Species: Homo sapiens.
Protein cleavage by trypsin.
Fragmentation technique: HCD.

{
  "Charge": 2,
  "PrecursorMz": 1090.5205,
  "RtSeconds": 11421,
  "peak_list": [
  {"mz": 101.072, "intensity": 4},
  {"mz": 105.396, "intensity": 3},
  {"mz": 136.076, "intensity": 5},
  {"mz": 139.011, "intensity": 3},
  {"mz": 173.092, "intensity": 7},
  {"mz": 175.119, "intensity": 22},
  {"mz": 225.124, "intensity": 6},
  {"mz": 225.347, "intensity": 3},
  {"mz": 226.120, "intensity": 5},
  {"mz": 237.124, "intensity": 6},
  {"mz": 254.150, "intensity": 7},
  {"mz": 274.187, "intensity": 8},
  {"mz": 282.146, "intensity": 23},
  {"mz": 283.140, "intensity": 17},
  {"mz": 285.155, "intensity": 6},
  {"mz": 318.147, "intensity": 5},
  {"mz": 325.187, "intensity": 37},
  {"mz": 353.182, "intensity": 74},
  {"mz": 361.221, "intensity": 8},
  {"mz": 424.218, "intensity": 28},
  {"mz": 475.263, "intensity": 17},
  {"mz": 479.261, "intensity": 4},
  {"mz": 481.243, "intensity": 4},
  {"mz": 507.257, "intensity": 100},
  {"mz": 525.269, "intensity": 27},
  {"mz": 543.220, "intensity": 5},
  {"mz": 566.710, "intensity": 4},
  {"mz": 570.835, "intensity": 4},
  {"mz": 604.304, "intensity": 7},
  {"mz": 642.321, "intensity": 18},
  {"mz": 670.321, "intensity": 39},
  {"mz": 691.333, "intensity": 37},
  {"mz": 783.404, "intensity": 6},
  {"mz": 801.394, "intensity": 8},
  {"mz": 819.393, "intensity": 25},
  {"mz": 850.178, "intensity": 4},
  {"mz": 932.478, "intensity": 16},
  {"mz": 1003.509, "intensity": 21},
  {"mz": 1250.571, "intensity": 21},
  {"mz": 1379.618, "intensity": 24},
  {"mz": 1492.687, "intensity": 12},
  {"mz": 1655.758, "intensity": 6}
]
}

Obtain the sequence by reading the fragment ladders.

The precursor, m/z 1090.5205 with charge state 2+, has neutral mass 2179.026 Da.

Beginning at water plus a proton (19.018), read the y ions from the C-terminus:
y1 175.119: +156.101 = R
y2 274.187: +99.068 = V
y3 361.221: +87.034 = S
y4 475.263: +114.042 = N
y5 604.304: +129.041 = E
y6 691.333: +87.029 = S
y7 819.393: +128.060 = Q
y8 932.478: +113.085 = L/I
y9 1003.509: +71.031 = A
y11 1250.571: +247.062 = maybe C(+57.02) + S; order not shown
y12 1379.618: +129.047 = E
y13 1492.687: +113.069 = L/I
y14 1655.758: +163.071 = Y
Subtract the last y ion from the whole peptide (MH+): 524.28 = unidentified residues

b ladder as read from the N-terminus, with a proton (1.007) as the base:
b? 225.124: +224.117 = unidentified residues
b? 282.146: +57.022 = G
b? 353.182: +71.036 = A
b? 424.218: +71.036 = A
b? 525.269: +101.051 = T

Reading, N- to C-terminus: <224.117>GAATYLE<247.062>ALQSENSVR (unresolved stretches are given as masses). I and L are not distinguished.

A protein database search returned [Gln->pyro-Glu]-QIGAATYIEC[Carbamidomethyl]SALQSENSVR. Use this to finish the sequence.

- [Gln->pyro-Glu]-QI: calculated 224.116, observed 224.117
- C[Carbamidomethyl]S: calculated 247.063, observed 247.062
Whole peptide: calculated 2179.022 Da, measured 2179.026.

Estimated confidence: 99%
Fragment matches:
  101.072 imm. Q
  136.076 imm. Y
  173.092 internal AT
  175.119 y1+
  225.124 b2+
  254.150 a3+
  274.187 y2+
  282.146 b3+
  325.187 a4+
  353.182 b4+
  361.221 y3+
  424.218 b5+
  475.263 y4+
  507.257 b6-H2O+
  525.269 b6+
  604.304 y5+
  670.321 b7-H2O+
  691.333 y6+
  783.404 b8-H2O+
  801.394 y7-H2O+
  819.393 y7+
  932.478 y8+
  1003.509 y9+
  1250.571 y11+
  1379.618 y12+
  1492.687 y13+
  1655.758 y14+